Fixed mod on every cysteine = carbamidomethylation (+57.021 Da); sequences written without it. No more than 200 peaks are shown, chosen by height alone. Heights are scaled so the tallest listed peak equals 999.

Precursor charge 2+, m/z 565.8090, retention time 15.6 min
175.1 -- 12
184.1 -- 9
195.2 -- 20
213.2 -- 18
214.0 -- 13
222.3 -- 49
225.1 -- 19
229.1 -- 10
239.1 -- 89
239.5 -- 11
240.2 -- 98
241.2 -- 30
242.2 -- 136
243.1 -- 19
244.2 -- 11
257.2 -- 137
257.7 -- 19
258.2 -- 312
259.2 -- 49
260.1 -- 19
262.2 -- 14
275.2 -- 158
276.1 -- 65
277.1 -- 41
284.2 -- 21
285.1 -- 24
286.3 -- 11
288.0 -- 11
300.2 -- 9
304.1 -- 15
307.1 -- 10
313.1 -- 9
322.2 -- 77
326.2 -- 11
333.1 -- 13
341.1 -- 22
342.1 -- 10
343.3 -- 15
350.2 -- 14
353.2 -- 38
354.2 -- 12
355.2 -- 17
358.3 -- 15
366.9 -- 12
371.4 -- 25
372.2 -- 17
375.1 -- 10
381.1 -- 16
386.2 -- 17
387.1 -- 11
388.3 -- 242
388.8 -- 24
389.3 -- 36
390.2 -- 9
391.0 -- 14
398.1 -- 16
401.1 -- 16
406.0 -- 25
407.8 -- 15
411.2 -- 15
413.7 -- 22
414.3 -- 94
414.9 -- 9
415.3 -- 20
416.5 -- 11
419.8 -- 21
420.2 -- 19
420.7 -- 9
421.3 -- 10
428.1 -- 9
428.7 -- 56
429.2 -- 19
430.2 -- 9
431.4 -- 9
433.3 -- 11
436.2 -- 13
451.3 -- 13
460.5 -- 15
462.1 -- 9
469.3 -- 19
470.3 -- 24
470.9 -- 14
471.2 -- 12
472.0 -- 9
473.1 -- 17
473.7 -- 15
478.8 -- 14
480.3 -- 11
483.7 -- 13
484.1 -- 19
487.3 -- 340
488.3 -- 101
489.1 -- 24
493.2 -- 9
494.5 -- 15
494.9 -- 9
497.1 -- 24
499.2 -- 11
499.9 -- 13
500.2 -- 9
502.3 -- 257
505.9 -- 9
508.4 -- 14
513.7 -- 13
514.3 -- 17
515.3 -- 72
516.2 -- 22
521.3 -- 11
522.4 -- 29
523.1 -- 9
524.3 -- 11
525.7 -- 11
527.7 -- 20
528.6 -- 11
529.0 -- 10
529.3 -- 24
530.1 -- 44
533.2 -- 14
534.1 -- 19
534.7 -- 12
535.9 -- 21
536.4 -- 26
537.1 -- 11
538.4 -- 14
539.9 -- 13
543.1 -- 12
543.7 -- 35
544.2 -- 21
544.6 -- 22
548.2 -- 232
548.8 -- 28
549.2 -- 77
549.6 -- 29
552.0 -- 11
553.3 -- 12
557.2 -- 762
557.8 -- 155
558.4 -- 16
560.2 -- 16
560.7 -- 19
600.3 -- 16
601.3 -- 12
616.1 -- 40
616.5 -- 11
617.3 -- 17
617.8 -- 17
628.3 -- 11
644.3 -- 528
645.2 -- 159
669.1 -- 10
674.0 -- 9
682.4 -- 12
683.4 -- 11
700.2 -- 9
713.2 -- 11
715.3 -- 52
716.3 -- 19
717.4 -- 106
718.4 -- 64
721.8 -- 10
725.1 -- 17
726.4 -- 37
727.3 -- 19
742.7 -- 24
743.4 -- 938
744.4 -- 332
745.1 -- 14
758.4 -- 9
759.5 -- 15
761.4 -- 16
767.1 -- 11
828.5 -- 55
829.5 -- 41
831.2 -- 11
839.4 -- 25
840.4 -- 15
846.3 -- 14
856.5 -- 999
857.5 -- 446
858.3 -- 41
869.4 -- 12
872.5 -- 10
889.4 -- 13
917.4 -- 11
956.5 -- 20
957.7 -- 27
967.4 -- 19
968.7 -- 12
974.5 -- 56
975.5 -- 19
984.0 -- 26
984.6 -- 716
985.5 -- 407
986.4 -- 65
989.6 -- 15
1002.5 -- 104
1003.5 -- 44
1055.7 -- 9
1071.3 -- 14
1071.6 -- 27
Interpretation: RQETEVLQK
Assignment confidence: 99%
Molecular formula: C47H83N15O17; Calculated monoisotopic mass: 1129.6091 Da; Matched intensity: 63%; Bond coverage: 7 of 8; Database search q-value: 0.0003; From protein: phosphoribosylaminoimidazole carboxylase (AB1Y20_005182, A0AB34J549); Position in protein: 547-555; Protein's organism: Prymnesium parvum; Precursor neutral mass: 1129.603 Da; Residues whose order the peaks leave open: Q2-E3
Annotation: b7 (856.5), b6 (743.4), p-H2O(2+) (557.2), b8 (984.6), b5 (644.3), b7 iso1 (857.5), b8 iso1 (985.5), y4 (487.3), b6 iso1 (744.4), b4(2+) or y2-NH3 (258.2), y3 (388.3), b5 iso1 (645.2), y2 (275.2), a2 or y2-H2O (257.2), y6 (717.4), y4 iso1 (488.3), b3 (414.3), b4 (515.3), y6 iso1 (718.4), y8 (974.5), b6-NH3 (726.4), b7-NH3 (839.4), y4-NH3 (470.3), b4 iso1 (516.2), b6-NH3 iso1 (727.3), y8 iso1 (975.5), b7-NH3 iso1 (840.4)

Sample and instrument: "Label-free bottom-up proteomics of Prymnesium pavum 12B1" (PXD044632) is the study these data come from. This sample is of Prymnesium parvum origin. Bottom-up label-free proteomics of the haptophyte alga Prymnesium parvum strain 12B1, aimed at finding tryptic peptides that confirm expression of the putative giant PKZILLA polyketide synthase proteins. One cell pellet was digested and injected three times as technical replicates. The sample was digested using trypsin. Instrument: Orbitrap Fusion, CID. Fragment masses are of low resolution, good to about 0.5 m/z.